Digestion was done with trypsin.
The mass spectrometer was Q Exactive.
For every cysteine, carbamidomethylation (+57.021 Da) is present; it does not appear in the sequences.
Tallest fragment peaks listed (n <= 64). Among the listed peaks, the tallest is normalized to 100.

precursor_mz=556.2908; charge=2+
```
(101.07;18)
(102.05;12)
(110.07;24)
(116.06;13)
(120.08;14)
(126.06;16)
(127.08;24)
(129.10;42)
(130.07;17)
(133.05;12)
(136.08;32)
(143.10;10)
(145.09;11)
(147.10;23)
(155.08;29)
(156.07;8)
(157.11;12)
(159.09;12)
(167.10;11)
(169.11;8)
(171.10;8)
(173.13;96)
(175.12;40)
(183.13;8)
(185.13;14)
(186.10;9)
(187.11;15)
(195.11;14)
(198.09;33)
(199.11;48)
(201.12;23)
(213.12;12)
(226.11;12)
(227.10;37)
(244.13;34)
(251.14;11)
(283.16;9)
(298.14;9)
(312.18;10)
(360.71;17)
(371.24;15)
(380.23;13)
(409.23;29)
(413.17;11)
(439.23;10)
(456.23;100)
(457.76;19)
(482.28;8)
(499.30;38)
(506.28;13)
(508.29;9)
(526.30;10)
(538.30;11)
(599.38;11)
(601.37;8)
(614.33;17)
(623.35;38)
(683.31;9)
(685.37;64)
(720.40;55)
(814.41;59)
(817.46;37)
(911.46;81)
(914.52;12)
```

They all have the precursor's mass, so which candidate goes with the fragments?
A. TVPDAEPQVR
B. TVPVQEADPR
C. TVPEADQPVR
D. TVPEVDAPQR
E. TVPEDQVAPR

C.

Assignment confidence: 99%
Fragment assignments:
y1 +R 175.12
y3 +PV 371.24
y4 +Q 499.30
y5 +D 614.33
y6 +A 685.37
y7 +E 814.41
y8 +P 911.46
y8^2+ 456.23
b2 +TV 201.12
y4-NH3 482.28
int(PEA) 298.14
int(PEAD) 413.17
imm Q 101.07
imm E 102.05